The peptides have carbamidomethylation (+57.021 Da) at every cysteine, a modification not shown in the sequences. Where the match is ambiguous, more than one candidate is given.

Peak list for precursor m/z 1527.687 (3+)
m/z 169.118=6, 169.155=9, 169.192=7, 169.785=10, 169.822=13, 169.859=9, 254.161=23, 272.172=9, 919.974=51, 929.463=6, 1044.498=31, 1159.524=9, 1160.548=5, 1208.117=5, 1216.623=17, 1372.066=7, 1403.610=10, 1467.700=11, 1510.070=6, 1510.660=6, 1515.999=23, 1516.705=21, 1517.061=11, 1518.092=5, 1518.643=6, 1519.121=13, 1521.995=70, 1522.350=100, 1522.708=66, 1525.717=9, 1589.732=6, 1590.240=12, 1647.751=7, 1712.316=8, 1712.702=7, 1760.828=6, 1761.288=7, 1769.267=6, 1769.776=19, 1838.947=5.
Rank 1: RPSHGKHEDDEDEDEEEDQPRPDHPPQRPSRPEQQEPR
Estimated confidence: 60%
Annotated peaks: 1521.995 = precursor-NH3+++, 919.974 = y15++, 1044.498 = b9+, 254.161 = b2+, 1516.705 = y25-NH3++, 1769.776 = y29++ isotope, 1216.623 = y20++, 1590.240 = y26++ isotope, 1467.700 = y24++, 1403.610 = b12+, 1159.524 = b10+, 272.172 = y2+, 1372.066 = b23++, 929.463 = b8+, 1769.267 = y29++, 1589.732 = y26++, 1838.947 = y15+, 1208.117 = y20-NH3++

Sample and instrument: Peptides were produced with trypsin as the protease. Instrument = Orbitrap Exploris 480; fragmentation = HCD.